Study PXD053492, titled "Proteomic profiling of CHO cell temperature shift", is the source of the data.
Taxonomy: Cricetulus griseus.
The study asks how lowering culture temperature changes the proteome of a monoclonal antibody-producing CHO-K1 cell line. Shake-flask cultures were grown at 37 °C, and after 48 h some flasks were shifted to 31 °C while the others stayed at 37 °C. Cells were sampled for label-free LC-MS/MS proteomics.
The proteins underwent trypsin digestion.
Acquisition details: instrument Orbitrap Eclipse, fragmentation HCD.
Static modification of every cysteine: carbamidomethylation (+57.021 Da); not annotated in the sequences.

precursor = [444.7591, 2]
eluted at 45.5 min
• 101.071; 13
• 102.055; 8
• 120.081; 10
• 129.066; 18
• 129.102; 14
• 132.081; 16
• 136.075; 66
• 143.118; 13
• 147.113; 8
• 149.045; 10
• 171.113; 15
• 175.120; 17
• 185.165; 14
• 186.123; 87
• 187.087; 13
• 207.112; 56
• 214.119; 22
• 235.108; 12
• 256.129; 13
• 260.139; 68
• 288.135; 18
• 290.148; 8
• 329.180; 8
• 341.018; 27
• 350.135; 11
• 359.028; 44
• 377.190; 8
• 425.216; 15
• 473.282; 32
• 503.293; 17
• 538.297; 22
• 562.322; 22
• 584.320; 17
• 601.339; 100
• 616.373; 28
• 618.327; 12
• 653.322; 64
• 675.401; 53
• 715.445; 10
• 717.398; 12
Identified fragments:
mz,ion
129.102,y_1-H2O
147.113,y_1
186.123,a_2
214.119,b_2
562.322,y_5
675.401,y_6
Suggested sequence: NVITNLSK - 0.90
Molecular formula: C38H69N11O13
Calculated monoisotopic mass: 887.5076 Da
Bonds covered: 3 of 7
Neutral mass: 887.504 Da
Stretches of unproven order: N1-V2, T4-S7